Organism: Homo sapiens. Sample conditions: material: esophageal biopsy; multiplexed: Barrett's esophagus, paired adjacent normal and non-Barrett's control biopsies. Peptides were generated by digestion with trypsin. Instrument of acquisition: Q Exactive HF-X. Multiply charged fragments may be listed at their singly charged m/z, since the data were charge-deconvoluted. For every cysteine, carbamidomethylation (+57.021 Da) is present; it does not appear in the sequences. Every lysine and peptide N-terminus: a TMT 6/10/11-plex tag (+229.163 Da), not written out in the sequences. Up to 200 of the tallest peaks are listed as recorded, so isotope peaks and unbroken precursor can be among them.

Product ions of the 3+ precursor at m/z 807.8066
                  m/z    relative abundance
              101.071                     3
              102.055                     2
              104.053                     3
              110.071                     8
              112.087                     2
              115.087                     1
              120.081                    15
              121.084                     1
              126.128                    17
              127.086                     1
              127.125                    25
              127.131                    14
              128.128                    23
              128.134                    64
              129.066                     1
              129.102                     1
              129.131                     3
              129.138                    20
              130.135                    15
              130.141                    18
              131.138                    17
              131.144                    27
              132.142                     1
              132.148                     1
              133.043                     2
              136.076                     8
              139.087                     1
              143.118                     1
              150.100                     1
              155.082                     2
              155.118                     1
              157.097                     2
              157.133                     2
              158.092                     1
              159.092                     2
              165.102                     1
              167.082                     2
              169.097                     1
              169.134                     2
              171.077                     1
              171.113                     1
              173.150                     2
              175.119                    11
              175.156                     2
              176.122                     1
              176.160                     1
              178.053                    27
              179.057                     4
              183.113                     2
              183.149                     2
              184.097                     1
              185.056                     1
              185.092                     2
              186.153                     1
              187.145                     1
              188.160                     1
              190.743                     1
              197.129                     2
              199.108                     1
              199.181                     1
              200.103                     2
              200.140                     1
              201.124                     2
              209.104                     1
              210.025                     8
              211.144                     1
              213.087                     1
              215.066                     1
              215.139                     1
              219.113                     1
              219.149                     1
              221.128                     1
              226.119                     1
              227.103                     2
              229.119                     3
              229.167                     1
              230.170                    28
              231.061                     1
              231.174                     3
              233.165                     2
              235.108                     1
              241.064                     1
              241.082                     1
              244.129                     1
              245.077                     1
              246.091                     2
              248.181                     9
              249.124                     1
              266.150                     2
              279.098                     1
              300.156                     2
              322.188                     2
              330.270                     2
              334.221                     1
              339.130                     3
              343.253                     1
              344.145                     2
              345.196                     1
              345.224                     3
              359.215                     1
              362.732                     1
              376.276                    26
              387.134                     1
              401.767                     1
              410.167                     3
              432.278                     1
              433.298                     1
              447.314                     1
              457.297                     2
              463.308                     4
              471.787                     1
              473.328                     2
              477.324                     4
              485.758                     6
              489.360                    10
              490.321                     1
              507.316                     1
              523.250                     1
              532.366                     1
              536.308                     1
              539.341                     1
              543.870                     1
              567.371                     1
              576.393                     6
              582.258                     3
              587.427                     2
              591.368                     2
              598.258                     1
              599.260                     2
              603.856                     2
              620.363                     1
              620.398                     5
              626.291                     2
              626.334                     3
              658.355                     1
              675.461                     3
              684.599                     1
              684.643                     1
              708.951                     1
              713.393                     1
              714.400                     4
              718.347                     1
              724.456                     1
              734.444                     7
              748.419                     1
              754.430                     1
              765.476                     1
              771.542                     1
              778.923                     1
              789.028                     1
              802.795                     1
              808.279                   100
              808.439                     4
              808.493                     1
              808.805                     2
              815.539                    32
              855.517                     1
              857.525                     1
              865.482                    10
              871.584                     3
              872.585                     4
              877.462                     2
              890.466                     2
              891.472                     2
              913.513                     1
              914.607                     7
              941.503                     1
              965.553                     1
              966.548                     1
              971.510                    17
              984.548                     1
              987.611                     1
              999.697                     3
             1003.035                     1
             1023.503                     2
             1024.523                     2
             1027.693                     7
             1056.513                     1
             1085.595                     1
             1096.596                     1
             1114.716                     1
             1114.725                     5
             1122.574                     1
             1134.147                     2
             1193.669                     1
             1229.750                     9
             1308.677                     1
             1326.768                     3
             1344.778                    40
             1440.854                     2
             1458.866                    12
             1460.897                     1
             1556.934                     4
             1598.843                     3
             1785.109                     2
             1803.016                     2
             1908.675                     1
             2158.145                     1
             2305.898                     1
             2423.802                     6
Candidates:
#1 KLDVLSN[+0.9840]DLVMNMLK [99%]
Calculated monoisotopic mass: 2420.3991 Da
Precursor mass error: -0.5 ppm
Intensity explained: 50%
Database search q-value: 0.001
Taxon: Homo sapiens
Marked peaks:
Imm-M	104.053
reporter ion	126.128
reporter ion	127.125
reporter ion	127.131
reporter ion	128.128
reporter ion	128.134
reporter ion	129.131
reporter ion	129.138
reporter ion	130.135
reporter ion	130.141
reporter ion	131.138
reporter ion	131.144
reporter ion isotope	132.142
reporter ion isotope	132.148
tag ion	230.170
tag ion isotope	231.174
internal N[+0.9840]DL	344.145
y4-NH3 2+	359.215
y1	376.276
y2	489.360
b1	587.427
y3	620.398
y4	734.444
b3	815.539
y5	865.482
b4	914.607
a5	999.697
b5	1027.693
b6	1114.725
b7	1229.750
b8-H2O	1326.768
b8	1344.778
b10	1556.934